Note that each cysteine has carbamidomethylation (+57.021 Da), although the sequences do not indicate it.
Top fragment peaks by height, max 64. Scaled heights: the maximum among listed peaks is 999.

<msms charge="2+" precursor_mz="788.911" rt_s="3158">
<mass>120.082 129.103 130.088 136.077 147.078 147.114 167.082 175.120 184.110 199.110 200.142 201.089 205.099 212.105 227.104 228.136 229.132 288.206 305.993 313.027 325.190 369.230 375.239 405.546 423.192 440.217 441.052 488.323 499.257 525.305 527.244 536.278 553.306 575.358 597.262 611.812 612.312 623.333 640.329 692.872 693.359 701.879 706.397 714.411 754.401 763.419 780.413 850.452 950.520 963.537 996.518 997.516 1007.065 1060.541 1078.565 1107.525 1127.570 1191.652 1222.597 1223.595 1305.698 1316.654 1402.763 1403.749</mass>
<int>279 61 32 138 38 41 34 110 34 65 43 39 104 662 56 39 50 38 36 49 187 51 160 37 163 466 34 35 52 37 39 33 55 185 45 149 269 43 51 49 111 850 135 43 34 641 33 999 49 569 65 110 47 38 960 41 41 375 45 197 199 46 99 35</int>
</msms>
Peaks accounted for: 175.12 -> y1 | 288.21 -> y2 | 375.24 -> y3 | 488.32 -> y4 | 575.36 -> y5 | 706.40 -> y6 | 763.42 -> y7 | 850.45 -> y8 | 963.54 -> y9 | 1078.57 -> y10 | 1191.65 -> y11 | 1305.70 -> y12 | 1402.76 -> y13 | 701.88 -> y13 2+ | 499.26 -> b5 | 692.87 -> y13-H2O 2+ | 693.36 -> y13-NH3 2+ | 597.26 -> b6-NH3 | 147.08 -> a2 | 184.11 -> int PN-CO | 200.14 -> int NL-CO | 212.11 -> int PN | 228.14 -> int NL | 325.19 -> int PNL | 440.22 -> int PNLD | 553.31 -> int PNLDL
Assignment: SSPNLDLSGMSISIR (prob. 99%)
Modified residues: none
Formula: C65H113N19O24S
Share of listed intensity explained: 72%
Bonds covered: 13 of 14
From protein: NHS-like protein 2 (NHSL2, Q5HYW2)
Measured neutral mass: 1575.807 Da

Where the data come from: Species sampled: Homo sapiens. The method of fragmentation was HCD.